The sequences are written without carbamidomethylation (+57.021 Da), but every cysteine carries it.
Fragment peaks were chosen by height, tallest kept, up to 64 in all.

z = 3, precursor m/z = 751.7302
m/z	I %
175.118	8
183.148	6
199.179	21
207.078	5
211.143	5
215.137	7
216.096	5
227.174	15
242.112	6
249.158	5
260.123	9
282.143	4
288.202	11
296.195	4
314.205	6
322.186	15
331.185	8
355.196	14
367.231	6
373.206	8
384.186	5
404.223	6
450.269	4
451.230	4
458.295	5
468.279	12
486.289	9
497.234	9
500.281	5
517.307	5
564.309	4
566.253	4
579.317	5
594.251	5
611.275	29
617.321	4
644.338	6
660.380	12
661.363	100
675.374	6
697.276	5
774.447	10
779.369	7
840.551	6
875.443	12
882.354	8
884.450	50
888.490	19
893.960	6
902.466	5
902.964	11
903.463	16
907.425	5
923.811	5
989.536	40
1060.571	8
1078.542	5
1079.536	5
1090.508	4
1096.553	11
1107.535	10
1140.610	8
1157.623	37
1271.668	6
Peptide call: LLSATPPSSQNPATNIPLQ[Deamidated]FR
Assignment confidence: 0.99
Other candidates: none in contention
Modifications: deamidation on Q19
Calculated monoisotopic mass: 2252.1801 Da
Precursor error: -5.0 ppm
Share of listed intensity explained: 74%
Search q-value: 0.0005
Source protein: Neutrophilic granule protein (Ngp, O08692)
Organism: Mus musculus
Annotation:
175.118  y1
183.148  internal IP-CO
199.179  a2
211.143  internal IP
216.096  internal SQ
227.174  b2
242.112  internal SAT-H2O
260.123  internal SAT
282.143  internal PPS
296.195  b3-H2O
314.205  b3
322.186  y2
331.185  y5^2+
367.231  b4-H2O
373.206  internal LSAT
384.186  internal NPAT
451.230  y3
458.295  a5
468.279  b5-H2O
486.289  b5
497.234  internal PPSSQ
564.309  y4
579.317  y10^2+
611.275  internal PPSSQN
644.338  y5-NH3
661.363  y5
774.447  y6
875.443  y16-H2O^2+
884.450  y16^2+
888.490  y7
989.536  y8
1060.571  y9
1078.542  b11-H2O
1079.536  b11-NH3
1096.553  b11
1157.623  y10
1271.668  y11

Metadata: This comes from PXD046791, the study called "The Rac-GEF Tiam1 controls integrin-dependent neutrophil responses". The sample was sourced from Mus musculus. The sample: material: neutrophils; treatment: fMLP; bait GST-Rac1-G15A; extract: GST-Rac1-G15A pull-down, high-pH reversed-phase fractions. The protease used was trypsin. Instrument: Orbitrap Fusion Lumos, HCD.